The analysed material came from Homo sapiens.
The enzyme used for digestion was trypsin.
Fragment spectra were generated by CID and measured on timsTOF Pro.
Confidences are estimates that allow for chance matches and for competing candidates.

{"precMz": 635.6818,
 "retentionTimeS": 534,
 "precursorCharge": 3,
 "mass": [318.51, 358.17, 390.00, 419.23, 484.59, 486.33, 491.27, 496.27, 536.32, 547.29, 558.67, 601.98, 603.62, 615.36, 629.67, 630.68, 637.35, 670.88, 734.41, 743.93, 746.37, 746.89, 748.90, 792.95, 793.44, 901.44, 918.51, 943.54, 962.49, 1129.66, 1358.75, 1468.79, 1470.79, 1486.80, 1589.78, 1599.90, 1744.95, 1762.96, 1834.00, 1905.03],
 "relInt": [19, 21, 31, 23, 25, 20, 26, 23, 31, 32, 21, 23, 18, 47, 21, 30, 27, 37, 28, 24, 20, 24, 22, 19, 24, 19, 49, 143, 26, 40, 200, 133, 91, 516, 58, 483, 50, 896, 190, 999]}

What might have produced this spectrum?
{"AAYLQETGKPLDETLKK": 0.99}

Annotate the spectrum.
parent 1905.03, y15 1762.96, y13 1486.80, y14 1599.90, y12 1358.75, y16 1834.00, y8 943.54, y13-H2O 1468.79, y15-H2O 1744.95, y11^2 615.36, y12-H2O^2 670.88, b5 547.29, y9^2 536.32, b9 962.49, b4 419.23

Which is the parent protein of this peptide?
Annexin A1 (ANXA1, P04083), residues 82 to 98.

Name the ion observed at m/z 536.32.
The identity of the m/z 536.32 peak is y9^2: the last 9 residues (KPLDETLKK), charge 2+.

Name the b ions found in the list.
b4, b5 and b9.